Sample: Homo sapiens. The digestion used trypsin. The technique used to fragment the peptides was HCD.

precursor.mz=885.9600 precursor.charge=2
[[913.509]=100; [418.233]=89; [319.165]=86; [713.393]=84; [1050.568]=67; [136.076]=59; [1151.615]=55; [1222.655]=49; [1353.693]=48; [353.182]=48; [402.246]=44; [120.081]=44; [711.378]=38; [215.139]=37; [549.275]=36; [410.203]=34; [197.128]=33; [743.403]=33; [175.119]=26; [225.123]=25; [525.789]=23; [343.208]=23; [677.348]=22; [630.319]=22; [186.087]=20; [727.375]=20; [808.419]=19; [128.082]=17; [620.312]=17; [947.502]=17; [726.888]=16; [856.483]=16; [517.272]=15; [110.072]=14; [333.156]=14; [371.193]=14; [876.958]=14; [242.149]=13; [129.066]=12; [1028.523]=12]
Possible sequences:
1) [Acetyl]-IYVMATHGILSAEAPR - 99%
Mods: acetylation on the N-terminus | Formula: C79H127N21O23S | Theoretical neutral mass: 1769.9134 Da | Intensity explained: 63% | Species: Homo sapiens | Order not fixed by the main ion series: S11-E13, A14-P15
Ions assigned:
H immonium	110.072
Y immonium	136.076
y_1	175.119
b_2	319.165
y_3	343.208
b_3	418.233
y_10-17^2+	517.272
y_10^2+	525.789
b_4	549.275
b_5	620.312
y_6	630.319
y_13^2+	677.348
y_14^2+	726.888
y_7	743.403
y_15^2+	808.419
y_8	856.483
precursor-18^2+	876.958
y_9	913.509
b_9	1028.523
y_10	1050.568
y_11	1151.615
y_12	1222.655
y_13	1353.693